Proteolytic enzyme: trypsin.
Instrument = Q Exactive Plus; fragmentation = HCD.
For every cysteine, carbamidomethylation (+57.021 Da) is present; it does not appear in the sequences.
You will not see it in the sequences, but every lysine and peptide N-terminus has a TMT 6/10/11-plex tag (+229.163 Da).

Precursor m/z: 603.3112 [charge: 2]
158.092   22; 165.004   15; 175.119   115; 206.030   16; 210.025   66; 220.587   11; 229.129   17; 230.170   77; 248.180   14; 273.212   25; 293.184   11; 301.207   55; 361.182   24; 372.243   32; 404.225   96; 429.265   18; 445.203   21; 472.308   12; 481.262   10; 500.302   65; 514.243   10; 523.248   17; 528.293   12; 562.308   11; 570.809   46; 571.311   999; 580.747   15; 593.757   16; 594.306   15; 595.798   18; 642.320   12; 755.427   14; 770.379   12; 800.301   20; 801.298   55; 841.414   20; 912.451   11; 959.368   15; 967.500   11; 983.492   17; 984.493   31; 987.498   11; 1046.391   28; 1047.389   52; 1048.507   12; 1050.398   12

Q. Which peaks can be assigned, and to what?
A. 571.311 precursor-64^2, 175.119 y1, 230.170 tag ion, 500.302 b4, 301.207 b1, 372.243 b2, 273.212 a1, 158.092 y1-17, 841.414 y9-64, 429.265 b3, 594.306 precursor-18^2, 755.427 b7, 642.320 y6-64, 770.379 y8-64, 472.308 a4, 967.500 b9-64

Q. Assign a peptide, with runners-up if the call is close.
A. AAGAPGTM[Oxidation]ER (0.99)

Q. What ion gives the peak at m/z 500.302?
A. The m/z 500.302 peak is b4, meaning the first 4 residues (AAGA), charge 1+.